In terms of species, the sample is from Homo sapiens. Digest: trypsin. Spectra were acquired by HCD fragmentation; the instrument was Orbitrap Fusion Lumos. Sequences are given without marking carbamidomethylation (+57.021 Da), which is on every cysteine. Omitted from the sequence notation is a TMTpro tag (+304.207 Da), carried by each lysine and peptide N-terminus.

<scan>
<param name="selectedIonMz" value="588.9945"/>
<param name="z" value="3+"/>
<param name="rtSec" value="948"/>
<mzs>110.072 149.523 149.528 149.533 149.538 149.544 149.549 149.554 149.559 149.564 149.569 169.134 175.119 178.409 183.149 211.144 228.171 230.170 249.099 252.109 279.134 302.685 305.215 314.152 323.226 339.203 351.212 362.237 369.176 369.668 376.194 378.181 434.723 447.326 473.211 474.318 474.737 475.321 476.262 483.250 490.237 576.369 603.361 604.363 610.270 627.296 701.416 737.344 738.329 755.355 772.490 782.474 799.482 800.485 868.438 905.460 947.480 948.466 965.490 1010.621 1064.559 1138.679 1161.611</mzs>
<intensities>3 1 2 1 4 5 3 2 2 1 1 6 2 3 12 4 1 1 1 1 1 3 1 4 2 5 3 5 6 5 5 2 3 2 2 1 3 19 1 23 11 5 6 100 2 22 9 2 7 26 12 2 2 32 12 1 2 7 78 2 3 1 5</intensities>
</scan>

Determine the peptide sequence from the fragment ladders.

The 3+ precursor ion, m/z 588.9945, has neutral mass 1763.962 Da.

The y series goes from the C-terminus, and its starting value is water plus a proton (19.018):
y1 175.119: +156.101 = R
y 376.194: +201.075 = a gap (could be N + S, in either order)
y 490.237: +114.043 = N
y 627.296: +137.059 = H
y 755.355: +128.059 = Q
y 868.438: +113.083 = L/I
y 965.490: +97.052 = P
y 1064.559: +99.069 = V
y 1161.611: +97.052 = P
Whole peptide (MH+) minus the last y ion: 603.36 = a gap (could be L/I + W, after taking off the terminal +304.21, in either order)

In the b series, reading runs from the N-terminus and begins at a proton (1.007):
b1 362.237: +361.230 = G with the terminal +304.21
b2 475.321: +113.084 = L/I
b3 604.363: +129.042 = E
b4 701.416: +97.053 = P
b5 800.485: +99.069 = V
b7 1010.621: +210.136 = a gap (could be L/I + P, in either order)
b8 1138.679: +128.058 = Q

These singly charged ions give only part of the sequence: GLEPVPLQHN<201.075>R. Leu and Ile weigh the same, so both are written L.

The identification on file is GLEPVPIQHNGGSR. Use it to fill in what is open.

Gap 201.075 -> GGS (201.075)
Its calculated mass is 1763.960 Da, and the precursor gives 1763.962.

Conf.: 99%
Peak identities: 110.072 = immonium H | 175.119 = y1 | 183.149 = PI-CO internal | 211.144 = PI internal | 252.109 = HN internal | 305.215 = whole tag | 314.152 = y6(2+) | 339.203 = PIQ internal | 362.237 = b1 | 369.176 = y7-H2O(2+) | 369.668 = y7-NH3(2+) | 376.194 = y4 | 378.181 = y7(2+) | 434.723 = y8(2+) | 447.326 = a2 | 473.211 = y5-NH3 | 474.737 = y9-NH3(2+) | 475.321 = b2 | 476.262 = PIQH internal | 483.250 = y9(2+) | 490.237 = y5 | 576.369 = a3 | 604.363 = b3 | 610.270 = y6-NH3 | 627.296 = y6 | 701.416 = b4 | 737.344 = y7-H2O | 738.329 = y7-NH3 | 755.355 = y7 | 772.490 = a5 | 782.474 = b5-H2O | 800.485 = b5 | 868.438 = y8 | 947.480 = y9-H2O | 948.466 = y9-NH3 | 965.490 = y9 | 1010.621 = b7 | 1064.559 = y10 | 1138.679 = b8 | 1161.611 = y11